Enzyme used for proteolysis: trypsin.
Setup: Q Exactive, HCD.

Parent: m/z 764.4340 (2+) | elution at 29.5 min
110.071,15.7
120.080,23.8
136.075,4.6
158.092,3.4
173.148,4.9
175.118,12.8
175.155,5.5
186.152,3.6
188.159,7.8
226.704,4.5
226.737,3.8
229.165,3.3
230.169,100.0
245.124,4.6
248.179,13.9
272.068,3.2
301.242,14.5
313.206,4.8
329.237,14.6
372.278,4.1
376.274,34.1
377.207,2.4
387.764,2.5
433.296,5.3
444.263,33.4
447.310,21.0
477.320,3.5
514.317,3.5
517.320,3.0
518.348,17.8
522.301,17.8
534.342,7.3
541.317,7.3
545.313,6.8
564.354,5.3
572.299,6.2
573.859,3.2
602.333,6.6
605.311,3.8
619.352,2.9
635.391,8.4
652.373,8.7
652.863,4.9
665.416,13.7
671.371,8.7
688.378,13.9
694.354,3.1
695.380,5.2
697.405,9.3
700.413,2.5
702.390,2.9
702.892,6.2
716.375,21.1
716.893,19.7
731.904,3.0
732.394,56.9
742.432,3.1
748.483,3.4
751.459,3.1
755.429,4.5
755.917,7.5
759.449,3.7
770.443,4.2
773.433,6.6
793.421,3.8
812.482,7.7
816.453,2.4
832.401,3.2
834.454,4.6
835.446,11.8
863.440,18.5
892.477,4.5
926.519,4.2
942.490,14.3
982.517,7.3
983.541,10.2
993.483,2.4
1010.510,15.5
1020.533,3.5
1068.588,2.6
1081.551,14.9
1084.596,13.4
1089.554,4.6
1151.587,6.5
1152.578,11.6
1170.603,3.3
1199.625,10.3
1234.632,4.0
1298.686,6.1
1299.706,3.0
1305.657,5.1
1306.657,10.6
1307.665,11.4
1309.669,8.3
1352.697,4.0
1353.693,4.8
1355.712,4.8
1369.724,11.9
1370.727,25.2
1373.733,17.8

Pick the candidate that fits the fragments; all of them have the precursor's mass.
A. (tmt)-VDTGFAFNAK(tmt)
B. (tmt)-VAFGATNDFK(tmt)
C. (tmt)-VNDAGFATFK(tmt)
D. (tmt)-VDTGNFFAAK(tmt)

Answer: D
Ion types: b and y; matched: 12 for A, 4 for B, 4 for C and 18 for D.

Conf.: very likely
Assigned peaks:
y(1): 376.274
y(2): 447.310
y(3): 518.348
y(4): 665.416
y(5): 812.482
y(6): 926.519
y(7): 983.541
y(8): 1084.596
y(9): 1199.625
b(1): 329.237
b(2): 444.263
b(3): 545.313
b(4): 602.333
b(5): 716.375
b(6): 863.440
b(7): 1010.510
b(8): 1081.551
b(9): 1152.578
b(7)-NH3: 993.483
a(1): 301.242
a(3): 517.320
a(5): 688.378
a(6): 835.446
a(7): 982.517
parent-H2O^2: 755.429
parent-NH3^2: 755.917
imm F: 120.080
whole tag: 230.169